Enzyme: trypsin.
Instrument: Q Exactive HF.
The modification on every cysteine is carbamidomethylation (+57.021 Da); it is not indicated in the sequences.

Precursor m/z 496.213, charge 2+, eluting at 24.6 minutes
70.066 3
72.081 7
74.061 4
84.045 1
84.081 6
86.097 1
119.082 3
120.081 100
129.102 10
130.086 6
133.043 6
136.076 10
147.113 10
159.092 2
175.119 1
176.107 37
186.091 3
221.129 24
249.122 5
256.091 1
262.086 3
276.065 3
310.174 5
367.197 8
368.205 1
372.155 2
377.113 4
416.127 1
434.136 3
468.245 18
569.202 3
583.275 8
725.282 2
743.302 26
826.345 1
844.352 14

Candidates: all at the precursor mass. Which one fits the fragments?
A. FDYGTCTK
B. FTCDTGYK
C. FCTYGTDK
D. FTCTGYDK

Answer: B
Compare the matched b and y ions: 2 for A, 9 for B, 3 for C and 6 for D.

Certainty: 0.99
Ions assigned: [(74.061, "imm T"), (84.081, "imm K-NH3"), (120.081, "imm F"), (129.102, "y1-H2O"), (130.086, "y1-NH3"), (133.043, "imm C(cam)"), (136.076, "imm Y"), (147.113, "y1"), (221.129, "a2"), (249.122, "b2"), (262.086, "internal-TC"), (276.065, "internal-CD"), (310.174, "y2"), (367.197, "y3"), (372.155, "y6++"), (377.113, "internal-TCD"), (434.136, "internal-CDTG"), (468.245, "y4"), (583.275, "y5"), (743.302, "y6"), (826.345, "y7-H2O"), (844.352, "y7")]